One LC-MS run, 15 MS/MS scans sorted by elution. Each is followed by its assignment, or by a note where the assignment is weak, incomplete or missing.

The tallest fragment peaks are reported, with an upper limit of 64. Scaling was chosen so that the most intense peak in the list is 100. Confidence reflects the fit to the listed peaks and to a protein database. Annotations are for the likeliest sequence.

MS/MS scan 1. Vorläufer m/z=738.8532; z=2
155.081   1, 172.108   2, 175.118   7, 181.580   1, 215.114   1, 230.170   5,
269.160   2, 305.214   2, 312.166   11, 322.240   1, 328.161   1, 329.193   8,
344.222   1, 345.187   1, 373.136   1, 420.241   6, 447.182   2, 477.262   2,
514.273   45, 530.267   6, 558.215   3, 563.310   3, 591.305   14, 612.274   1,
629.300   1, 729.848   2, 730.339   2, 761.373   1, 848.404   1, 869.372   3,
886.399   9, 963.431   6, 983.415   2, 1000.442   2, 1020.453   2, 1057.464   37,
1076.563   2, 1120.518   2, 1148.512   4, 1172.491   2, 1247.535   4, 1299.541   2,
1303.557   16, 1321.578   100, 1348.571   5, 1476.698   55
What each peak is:
175.118: y1 +R
329.193: y3 +PG
514.273: y5 +GQ
629.300: y6 +D
886.399: y9 +P(+15.99)GS
1000.442: y10 +N
1057.464: y11 +G
420.241: b1 +(+304.21)-D
477.262: b2 +G
591.305: b3 +N
761.373: b5 +P(+15.99)G
848.404: b6 +S
963.431: b7 +D
1020.453: b8 +G
1148.512: b9 +Q
215.114: y2-NH3
312.166: y3-NH3
612.274: y6-NH3
869.372: y9-NH3
983.415: y10-NH3
563.310: a3
1120.518: a9
729.848: precursor-H2O(2+)
730.339: precursor-NH3(2+)
1476.698: precursor
155.081: int PG
373.136: int P(+15.99)GSD
558.215: int P(+15.99)GSDGQ
305.214: tag ion
ID: (+304.21)-DGNP(+15.99)GSDGQPGR
Probability: 0.75
Next best: another sequence or form (prob. 0.25)

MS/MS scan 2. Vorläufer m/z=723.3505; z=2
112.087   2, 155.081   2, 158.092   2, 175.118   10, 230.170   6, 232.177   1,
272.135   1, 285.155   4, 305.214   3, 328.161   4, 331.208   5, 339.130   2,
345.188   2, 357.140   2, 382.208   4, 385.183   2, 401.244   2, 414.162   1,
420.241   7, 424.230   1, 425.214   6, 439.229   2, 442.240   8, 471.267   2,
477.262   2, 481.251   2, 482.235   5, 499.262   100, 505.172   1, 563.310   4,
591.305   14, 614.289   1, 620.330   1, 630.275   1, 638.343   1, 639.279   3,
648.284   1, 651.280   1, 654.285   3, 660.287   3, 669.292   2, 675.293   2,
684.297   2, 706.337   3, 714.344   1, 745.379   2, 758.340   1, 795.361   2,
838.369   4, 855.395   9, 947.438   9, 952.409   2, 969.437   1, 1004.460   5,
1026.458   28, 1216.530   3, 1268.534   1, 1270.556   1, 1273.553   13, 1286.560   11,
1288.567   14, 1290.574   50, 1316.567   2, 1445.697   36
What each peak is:
175.118: y1 +R
345.188: y3 +P(+15.99)G
442.240: y4 +P
499.262: y5 +G
614.289: y6 +D
758.340: y8 +GS
855.395: y9 +P
969.437: y10 +N
1026.458: y11 +G
420.241: b1 +(+304.21)-D
477.262: b2 +G
591.305: b3 +N
745.379: b5 +PG
947.438: b7 +SD
1004.460: b8 +G
158.092: y1-NH3
328.161: y3-NH3
424.230: y4-H2O
425.214: y4-NH3
482.235: y5-NH3
684.297: y7-NH3
838.369: y9-NH3
952.409: y10-NH3
563.310: a3
714.344: precursor-H2O(2+)
1445.697: precursor
155.081: int PG
357.140: int PGSD
414.162: int PGSDG
112.087: R-NH3 immonium
305.214: tag ion
ID: (+304.21)-DGNPGSDGPP(+15.99)GR
Probability: 0.75
Next best: another sequence or form (prob. 0.25)

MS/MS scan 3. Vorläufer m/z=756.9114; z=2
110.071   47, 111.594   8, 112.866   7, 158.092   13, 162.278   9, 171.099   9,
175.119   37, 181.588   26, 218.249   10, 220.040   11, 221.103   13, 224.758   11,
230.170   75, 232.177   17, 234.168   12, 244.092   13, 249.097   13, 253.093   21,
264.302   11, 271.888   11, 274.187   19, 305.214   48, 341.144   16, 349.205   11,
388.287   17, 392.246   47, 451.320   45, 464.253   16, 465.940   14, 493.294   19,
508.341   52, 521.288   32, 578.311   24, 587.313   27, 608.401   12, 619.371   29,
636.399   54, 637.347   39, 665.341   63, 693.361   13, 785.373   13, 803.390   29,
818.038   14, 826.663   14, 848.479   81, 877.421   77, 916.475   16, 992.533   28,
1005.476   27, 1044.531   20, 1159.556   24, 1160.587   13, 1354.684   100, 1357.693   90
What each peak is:
451.320: y1 +K(+304.21)
508.341: y2 +G
636.399: y3 +Q
848.479: y5 +PN(+0.98)
992.533: y7 +GS
392.246: b1 +(+304.21)-S
521.288: b2 +E
578.311: b3 +G
665.341: b4 +S
877.421: b6 +PN(+0.98)
1005.476: b7 +Q
619.371: y3-NH3
493.294: a2
637.347: a4
341.144: int PN(+0.98)Q
305.214: tag ion
ID: (+304.21)-SEGSPN(+0.98)QGK(+304.21)
Probability: 0.99
Backbone bonds with an ion: 7 of 8; From protein: Ribosome-binding protein 1 (Rrbp1, Q99PL5); Location: 763-771

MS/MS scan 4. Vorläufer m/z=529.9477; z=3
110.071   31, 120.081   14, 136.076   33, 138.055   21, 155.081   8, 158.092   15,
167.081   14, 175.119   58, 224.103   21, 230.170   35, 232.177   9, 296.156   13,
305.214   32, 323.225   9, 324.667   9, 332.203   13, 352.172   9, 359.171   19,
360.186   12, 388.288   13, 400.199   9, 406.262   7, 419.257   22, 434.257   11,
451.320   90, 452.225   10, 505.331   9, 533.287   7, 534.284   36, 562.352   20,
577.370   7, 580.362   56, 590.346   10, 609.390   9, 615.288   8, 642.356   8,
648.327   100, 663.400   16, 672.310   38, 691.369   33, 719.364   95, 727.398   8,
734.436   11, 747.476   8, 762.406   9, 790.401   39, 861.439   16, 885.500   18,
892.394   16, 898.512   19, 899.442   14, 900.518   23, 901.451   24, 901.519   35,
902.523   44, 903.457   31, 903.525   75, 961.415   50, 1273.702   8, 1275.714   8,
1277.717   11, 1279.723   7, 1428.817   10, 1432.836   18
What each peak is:
451.320: y1 +K(+304.21)
580.362: y2 +E
727.398: y3 +M(+15.99)
419.257: b1 +(+304.21)-N
534.284: b2 +N(+0.98)
648.327: b4 +GG
719.364: b5 +A
790.401: b6 +A
861.439: b7 +A
562.352: y2-H2O
663.400: y3-CH4SO
734.436: y4-CH4SO
691.369: a5
762.406: a6
305.214: tag ion
ID: (+304.21)-NN(+0.98)GGAAAM(+15.99)EK(+304.21)
Probability: 0.98
Backbone bonds with an ion: 8 of 9; From protein: Phosphoserine aminotransferase (Psat1, Q99K85); Location: 260-269

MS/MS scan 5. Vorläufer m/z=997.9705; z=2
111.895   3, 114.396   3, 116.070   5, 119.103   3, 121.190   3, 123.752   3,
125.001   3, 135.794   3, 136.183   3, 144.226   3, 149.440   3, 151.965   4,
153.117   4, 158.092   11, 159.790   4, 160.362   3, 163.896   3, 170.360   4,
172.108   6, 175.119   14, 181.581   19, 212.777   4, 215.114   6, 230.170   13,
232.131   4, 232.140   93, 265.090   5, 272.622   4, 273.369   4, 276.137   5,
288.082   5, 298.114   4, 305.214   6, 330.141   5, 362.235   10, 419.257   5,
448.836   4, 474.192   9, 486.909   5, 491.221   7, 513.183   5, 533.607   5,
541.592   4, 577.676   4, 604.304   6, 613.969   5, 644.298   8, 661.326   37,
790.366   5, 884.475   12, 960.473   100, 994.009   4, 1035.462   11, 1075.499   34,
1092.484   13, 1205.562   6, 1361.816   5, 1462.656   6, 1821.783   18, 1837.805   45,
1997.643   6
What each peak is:
175.119: y1 +R
232.140: y2 +G
491.221: y5 +GSD
604.304: y6 +L
661.326: y7 +G
790.366: y8 +E
960.473: y10 +GL
1075.499: y11 +N(+0.98)
362.235: b1 +(+304.21)-G
419.257: b2 +G
1035.462: b9
1092.484: b10 +G
1205.562: b11 +L
158.092: y1-NH3
215.114: y2-NH3
330.141: y3-NH3
474.192: y5-NH3
644.298: y7-NH3
288.082: int DN(+0.98)G
305.214: tag ion
ID: (+304.21)-GGGGSGQDN(+0.98)GLEGLGSDGR
Probability: 0.99
Backbone bonds with an ion: 11 of 18; From protein: U1 small nuclear ribonucleoprotein 70 kDa (Snrnp70, Q62376); Location: 404-422

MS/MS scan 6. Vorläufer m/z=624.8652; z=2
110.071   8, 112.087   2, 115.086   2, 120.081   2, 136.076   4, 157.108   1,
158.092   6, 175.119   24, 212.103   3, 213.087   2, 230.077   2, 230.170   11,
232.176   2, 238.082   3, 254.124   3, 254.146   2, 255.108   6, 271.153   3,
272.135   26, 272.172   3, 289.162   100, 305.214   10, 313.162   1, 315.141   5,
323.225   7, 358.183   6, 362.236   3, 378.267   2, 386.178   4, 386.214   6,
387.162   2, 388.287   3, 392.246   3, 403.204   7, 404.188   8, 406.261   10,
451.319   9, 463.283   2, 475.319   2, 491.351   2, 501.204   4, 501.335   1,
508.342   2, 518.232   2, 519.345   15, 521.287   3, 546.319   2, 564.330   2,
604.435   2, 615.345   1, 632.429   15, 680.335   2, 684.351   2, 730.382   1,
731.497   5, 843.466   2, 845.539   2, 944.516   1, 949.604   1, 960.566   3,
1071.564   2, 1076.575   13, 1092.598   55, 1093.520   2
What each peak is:
175.119: y1 +R
289.162: y2 +N
404.188: y3 +N(+0.98)
518.232: y4 +N
730.382: y6 +LV
843.466: y7 +L
406.261: b1 +(+304.21)-T
519.345: b2 +L
632.429: b3 +L
731.497: b4 +V
845.539: b5 +N
960.566: b6 +N(+0.98)
157.108: y1-H2O
158.092: y1-NH3
271.153: y2-H2O
272.135: y2-NH3
386.178: y3-H2O
387.162: y3-NH3
501.204: y4-NH3
501.335: b2-H2O
378.267: a1
491.351: a2
604.435: a3
230.077: int NN(+0.98)
112.087: R-NH3 immonium
305.214: tag ion
ID: (+304.21)-TLLVNN(+0.98)NR
Probability: 0.99
Backbone bonds with an ion: 7 of 7

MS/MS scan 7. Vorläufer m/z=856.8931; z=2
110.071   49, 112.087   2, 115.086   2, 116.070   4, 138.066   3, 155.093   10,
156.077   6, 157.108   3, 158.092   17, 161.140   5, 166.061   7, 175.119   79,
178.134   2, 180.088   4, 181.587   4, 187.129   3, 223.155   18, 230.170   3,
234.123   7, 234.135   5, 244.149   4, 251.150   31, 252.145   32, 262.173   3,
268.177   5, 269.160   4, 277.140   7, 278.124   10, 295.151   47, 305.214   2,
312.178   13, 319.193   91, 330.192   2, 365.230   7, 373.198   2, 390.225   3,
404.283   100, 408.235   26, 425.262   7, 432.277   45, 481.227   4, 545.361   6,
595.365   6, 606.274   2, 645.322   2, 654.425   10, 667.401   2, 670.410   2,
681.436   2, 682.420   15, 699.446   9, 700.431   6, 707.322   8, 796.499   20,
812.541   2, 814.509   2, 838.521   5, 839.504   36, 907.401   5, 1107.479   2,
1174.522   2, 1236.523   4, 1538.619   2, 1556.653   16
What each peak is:
481.227: y4
707.322: y6 +PE
907.401: y8 +AE
1107.479: y10 +AE
1236.523: y11 +E
305.214: tag ion
ID: (+304.21)-GDEAEAEPEPELT plus a sodium ion in place of a proton (+21.982 Da), site not determined
Probability: 0.35
Next best: another sequence or form (prob. 0.65)

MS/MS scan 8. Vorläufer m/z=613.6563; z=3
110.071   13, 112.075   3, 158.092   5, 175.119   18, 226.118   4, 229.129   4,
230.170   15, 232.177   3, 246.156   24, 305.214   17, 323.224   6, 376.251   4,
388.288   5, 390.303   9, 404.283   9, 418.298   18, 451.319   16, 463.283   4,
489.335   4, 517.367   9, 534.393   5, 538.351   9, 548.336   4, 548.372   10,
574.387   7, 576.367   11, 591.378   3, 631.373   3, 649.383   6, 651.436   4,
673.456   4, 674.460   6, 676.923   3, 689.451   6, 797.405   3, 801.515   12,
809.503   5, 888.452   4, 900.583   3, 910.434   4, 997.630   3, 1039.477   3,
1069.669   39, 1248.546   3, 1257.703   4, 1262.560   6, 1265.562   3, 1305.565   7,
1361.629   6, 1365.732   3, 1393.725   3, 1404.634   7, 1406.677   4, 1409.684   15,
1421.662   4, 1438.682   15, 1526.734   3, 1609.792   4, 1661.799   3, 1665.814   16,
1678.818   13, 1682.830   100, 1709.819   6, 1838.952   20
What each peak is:
175.119: y1 +R
246.156: y2 +A
888.452: y8
1039.477: y9 +E(+21.98)
1265.562: y11 +PE
1421.662: y13 +VG
418.298: b1 +(+304.21)-I
517.367: b2 +V
574.387: b3 +G
1393.725: b10
158.092: y1-NH3
229.129: y2-NH3
1248.546: y11-NH3
1305.565: y12-NH3
1404.634: y13-NH3
390.303: a1
1365.732: a10
1838.952: precursor
305.214: tag ion
ID: (+304.21)-IVGPEENLSQAEAR plus a sodium ion in place of a proton (+21.982 Da), site not determined
Probability: 0.90
From protein: Procollagen-lysine,2-oxoglutarate 5-dioxygenase 2 (Plod2, Q9R0B9); Location: 359-372

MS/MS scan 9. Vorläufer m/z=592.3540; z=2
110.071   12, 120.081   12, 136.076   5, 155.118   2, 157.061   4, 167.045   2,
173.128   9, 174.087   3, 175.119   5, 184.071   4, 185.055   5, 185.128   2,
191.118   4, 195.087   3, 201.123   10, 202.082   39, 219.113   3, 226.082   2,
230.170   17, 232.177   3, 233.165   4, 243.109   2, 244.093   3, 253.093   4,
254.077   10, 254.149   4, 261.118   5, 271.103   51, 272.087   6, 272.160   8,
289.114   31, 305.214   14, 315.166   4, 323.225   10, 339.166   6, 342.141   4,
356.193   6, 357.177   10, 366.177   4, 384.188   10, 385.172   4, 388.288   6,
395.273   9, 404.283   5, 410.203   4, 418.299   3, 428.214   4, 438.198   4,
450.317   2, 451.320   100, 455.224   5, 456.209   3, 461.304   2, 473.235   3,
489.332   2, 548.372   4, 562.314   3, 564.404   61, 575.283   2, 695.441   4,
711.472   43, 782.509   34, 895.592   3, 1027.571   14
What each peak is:
451.320: y1 +K(+304.21)
564.404: y2 +I
711.472: y3 +F
782.509: y4 +A
895.592: y5 +L
202.082: b2 +SN
289.114: b3 +S
473.235: b5 +LA
184.071: b2-H2O
185.055: b2-NH3
271.103: b3-H2O
272.087: b3-NH3
384.188: b4-H2O
385.172: b4-NH3
455.224: b5-H2O
456.209: b5-NH3
174.087: a2
261.118: a3
173.128: int SL-CO
185.128: int LA
191.118: int AF-CO
201.123: int SL
219.113: int AF
254.149: int SLA-H2O
272.160: int SLA
315.166: int NSL
120.081: F immonium
305.214: tag ion
ID: SNSLAFIK(+304.21)
Probability: 0.99
Backbone bonds with an ion: 6 of 7; From protein: Cytoplasmic dynein 1 heavy chain 1 (Dync1h1, Q9JHU4); Location: 111-118

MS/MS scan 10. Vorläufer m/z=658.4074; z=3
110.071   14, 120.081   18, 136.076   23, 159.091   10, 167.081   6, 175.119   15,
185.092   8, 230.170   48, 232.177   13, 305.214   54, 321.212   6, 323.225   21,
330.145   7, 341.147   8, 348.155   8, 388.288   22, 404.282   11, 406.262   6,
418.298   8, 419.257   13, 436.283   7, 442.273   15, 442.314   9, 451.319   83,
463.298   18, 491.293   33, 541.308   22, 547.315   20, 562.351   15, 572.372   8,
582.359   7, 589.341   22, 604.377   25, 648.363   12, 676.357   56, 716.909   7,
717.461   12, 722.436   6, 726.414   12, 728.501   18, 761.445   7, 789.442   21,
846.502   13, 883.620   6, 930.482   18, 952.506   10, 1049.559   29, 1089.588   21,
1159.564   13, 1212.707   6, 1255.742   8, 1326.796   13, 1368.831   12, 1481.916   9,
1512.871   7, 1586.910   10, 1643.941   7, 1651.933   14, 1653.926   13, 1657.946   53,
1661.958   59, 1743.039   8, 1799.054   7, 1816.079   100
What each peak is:
451.319: y1 +K(+304.21)
883.620: y2 +K(+304.21)
442.314: y2(2+)
1255.742: y5 +EQD
419.257: y5(3+)
1368.831: y6 +L
1481.916: y7 +L
491.293: b1 +(+304.21)-W
604.377: b2 +L
717.461: b3 +L
846.502: b4 +E
1089.588: b6 +QD
761.445: b7(2+) +K(+304.21)
463.298: a1
159.091: W immonium
305.214: tag ion
ID: (+304.21)-WLLEQDK(+304.21)K(+304.21) with an M+1 precursor
Probability: 0.99
Backbone bonds with an ion: 6 of 7; From protein: Pumilio homolog 3 (Pum3, Q8BKS9); Location: 559-566

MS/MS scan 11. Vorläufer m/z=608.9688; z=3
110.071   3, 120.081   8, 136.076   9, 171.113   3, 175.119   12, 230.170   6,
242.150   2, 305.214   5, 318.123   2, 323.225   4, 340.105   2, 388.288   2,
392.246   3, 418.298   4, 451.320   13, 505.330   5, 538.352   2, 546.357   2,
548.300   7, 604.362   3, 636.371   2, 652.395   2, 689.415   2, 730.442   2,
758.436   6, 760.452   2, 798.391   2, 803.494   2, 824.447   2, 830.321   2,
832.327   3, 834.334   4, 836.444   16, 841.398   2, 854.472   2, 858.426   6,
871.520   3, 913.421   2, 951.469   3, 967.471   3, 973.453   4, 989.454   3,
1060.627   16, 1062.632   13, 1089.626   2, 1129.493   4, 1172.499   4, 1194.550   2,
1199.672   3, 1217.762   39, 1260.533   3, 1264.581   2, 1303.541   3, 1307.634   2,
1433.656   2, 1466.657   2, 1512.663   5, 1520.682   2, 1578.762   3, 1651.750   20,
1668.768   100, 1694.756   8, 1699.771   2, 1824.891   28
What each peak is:
175.119: y1 +R
836.444: y6
973.453: y7 +D(+21.98)
1433.656: y11
392.246: b1 +(+304.21)-S
505.330: b2 +L
636.371: b3 +M
989.454: b6 +SED(+21.98)
1264.581: b8 +FQ
318.123: y2-NH3
1172.499: y9-NH3
1303.541: y10-NH3
1824.891: precursor
120.081: F immonium
305.214: tag ion
ID: (+304.21)-SLMSEDFQLLC(+57.02)R and a sodium ion in place of a proton (+21.982 Da), position not fixed by the fragments
Probability: 0.90
From protein: Melanotransferrin (Meltf, Q9R0R1); Location: 247-258

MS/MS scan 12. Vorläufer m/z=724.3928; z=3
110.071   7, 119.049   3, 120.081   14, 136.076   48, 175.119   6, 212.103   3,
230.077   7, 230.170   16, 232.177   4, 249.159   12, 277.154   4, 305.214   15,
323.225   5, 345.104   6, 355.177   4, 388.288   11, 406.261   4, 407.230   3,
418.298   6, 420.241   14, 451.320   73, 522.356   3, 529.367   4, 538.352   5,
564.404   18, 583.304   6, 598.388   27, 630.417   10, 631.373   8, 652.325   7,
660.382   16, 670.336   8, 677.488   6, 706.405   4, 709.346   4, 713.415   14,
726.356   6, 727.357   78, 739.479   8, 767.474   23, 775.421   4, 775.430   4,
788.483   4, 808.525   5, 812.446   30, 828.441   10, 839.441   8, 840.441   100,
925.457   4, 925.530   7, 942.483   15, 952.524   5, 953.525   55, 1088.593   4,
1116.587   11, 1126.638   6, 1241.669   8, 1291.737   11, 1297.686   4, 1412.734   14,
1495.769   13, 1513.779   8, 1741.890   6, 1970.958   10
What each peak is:
451.320: y1 +K(+304.21)
598.388: y2 +F
713.415: y3 +D
828.441: y4 +D
942.483: y5 +N
420.241: b1 +(+304.21)-D
583.304: b2 +Y
670.336: b3 +S
727.357: b4 +G
840.441: b5 +L
953.525: b6 +L
1116.587: b7 +Y
925.457: y5-NH3
652.325: b3-H2O
709.346: b4-H2O
812.446: a5
925.530: a6
1088.593: a7
230.077: int ND
249.159: int LY-CO
277.154: int LY
345.104: int NDD
120.081: F immonium
136.076: Y immonium
305.214: tag ion
ID: (+304.21)-DYSGLLYLNDDFK(+304.21)
Probability: 0.90
Backbone bonds with an ion: 12 of 12; From protein: Prolyl 3-hydroxylase 3 (P3h3, Q8CG70); Location: 604-616

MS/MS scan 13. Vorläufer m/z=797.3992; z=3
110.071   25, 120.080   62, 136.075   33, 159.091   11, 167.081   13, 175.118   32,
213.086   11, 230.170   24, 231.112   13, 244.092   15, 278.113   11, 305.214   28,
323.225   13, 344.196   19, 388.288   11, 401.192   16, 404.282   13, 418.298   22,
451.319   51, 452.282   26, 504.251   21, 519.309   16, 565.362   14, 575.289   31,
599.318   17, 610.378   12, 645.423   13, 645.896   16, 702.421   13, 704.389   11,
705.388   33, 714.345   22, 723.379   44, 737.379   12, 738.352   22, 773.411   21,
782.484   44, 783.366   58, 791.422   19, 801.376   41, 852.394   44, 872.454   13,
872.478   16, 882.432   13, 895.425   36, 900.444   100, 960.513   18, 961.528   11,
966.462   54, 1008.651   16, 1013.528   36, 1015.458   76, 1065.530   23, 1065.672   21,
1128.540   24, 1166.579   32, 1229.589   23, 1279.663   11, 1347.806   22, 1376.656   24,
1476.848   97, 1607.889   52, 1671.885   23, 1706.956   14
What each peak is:
175.118: y1 +R
504.251: y4 +SNQ
575.289: y5 +A
738.352: y6 +Y
852.394: y7 +N
1015.458: y8 +Y
1128.540: y9 +L
1229.589: y10 +T
1376.656: y11 +F
452.282: b1 +(+304.21)-F
599.318: b2 +M(+15.99)
714.345: b3 +D
801.376: b4 +S
900.444: b5 +V
1013.528: b6 +I
737.379: b4-CH4SO
783.366: b4-H2O
882.432: b5-H2O
872.454: a5
278.113: int YN
120.080: F immonium
136.075: Y immonium
305.214: tag ion
ID: (+304.21)-FM(+15.99)DSVIFTLYNYASNQR with an M+1 precursor
Probability: 0.99
Backbone bonds with an ion: 14 of 16; From protein: Ras GTPase-activating-like protein IQGAP1 (Iqgap1, Q9JKF1); Location: 1001-1017

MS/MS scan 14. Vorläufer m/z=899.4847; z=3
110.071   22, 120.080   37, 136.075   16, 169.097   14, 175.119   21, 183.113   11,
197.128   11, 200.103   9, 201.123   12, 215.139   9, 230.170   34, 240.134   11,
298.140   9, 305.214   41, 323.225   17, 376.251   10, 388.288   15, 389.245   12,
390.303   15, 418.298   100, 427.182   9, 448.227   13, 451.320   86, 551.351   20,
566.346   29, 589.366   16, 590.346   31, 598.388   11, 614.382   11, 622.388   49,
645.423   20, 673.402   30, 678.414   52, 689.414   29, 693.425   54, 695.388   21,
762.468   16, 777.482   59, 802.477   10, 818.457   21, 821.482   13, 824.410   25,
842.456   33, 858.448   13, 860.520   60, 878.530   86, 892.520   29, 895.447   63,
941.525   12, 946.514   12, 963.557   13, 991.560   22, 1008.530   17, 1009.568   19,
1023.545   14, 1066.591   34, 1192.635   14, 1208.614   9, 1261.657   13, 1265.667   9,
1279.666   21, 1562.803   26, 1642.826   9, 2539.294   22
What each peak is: nothing assigned
ID: not identified

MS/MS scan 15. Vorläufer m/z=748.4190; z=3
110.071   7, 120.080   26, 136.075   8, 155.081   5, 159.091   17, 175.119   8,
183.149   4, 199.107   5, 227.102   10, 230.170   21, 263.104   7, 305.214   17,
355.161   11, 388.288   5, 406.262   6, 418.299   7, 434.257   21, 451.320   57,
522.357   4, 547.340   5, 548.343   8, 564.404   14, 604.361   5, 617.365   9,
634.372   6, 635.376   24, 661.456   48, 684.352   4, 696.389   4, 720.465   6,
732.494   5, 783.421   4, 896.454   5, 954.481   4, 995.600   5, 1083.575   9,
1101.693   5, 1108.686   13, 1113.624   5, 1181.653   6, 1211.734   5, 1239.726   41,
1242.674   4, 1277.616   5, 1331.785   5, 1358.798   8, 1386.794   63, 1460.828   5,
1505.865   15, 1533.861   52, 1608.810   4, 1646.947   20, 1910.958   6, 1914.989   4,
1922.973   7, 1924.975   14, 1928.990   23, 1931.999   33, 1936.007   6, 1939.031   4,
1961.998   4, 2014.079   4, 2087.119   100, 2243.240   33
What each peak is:
451.320: y1 +K(+304.21)
522.357: y2 +A
1331.785: y9
1460.828: y10 +E
434.257: b1 +(+304.21)-E
684.352: b3 +SY
783.421: b4 +V
1277.616: b8
1608.810: b11 +IFA
406.262: a1
2243.240: precursor
120.080: F immonium
136.075: Y immonium
305.214: tag ion
ID: (+304.21)-ESYVETELIFALAK(+304.21) plus a sodium ion in place of a proton (+21.982 Da), site not determined
Probability: 0.90

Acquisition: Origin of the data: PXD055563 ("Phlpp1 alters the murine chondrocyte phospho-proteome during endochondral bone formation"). Sample organism: Mus musculus. Sample details: material: chondrocytes; extract: total protein (unenriched); fraction: 06. Proteins were digested with trypsin. Mass spectrometer: Orbitrap Fusion Lumos.